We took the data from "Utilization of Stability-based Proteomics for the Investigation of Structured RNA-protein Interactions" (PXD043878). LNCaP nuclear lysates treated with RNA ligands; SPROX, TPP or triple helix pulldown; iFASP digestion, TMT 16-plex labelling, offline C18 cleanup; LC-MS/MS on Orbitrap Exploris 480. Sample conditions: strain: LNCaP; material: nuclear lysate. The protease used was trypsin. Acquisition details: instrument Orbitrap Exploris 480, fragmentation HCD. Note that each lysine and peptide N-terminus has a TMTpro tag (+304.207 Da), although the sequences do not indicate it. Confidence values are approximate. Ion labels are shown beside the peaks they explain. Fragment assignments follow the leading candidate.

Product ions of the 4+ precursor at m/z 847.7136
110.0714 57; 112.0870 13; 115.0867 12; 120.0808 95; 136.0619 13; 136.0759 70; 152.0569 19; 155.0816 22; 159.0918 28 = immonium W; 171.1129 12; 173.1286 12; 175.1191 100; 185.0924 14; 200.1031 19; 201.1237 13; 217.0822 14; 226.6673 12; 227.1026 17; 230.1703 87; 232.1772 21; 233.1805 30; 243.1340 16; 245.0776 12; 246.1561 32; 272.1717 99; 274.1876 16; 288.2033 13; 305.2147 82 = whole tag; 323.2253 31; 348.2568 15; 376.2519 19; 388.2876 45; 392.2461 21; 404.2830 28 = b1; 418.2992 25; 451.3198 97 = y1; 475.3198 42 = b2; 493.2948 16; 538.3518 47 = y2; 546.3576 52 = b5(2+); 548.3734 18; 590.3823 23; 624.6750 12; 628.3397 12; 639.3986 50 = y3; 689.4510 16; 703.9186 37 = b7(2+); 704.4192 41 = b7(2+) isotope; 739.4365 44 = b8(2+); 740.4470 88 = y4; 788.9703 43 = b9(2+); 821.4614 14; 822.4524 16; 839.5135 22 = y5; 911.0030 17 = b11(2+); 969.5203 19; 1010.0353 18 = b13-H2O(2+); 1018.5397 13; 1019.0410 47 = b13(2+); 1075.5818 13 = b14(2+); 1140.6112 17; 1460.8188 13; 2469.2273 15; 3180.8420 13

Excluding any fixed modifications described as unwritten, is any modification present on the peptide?
No, nothing to report.

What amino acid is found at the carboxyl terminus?
Lysine (K)

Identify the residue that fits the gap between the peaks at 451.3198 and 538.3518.
The gap comes to 87.0320. The residue that fits is serine (S), residue mass 87.0320.

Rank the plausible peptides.
VAPSKWEAVDESELEAQAVTTSK, probability 0.99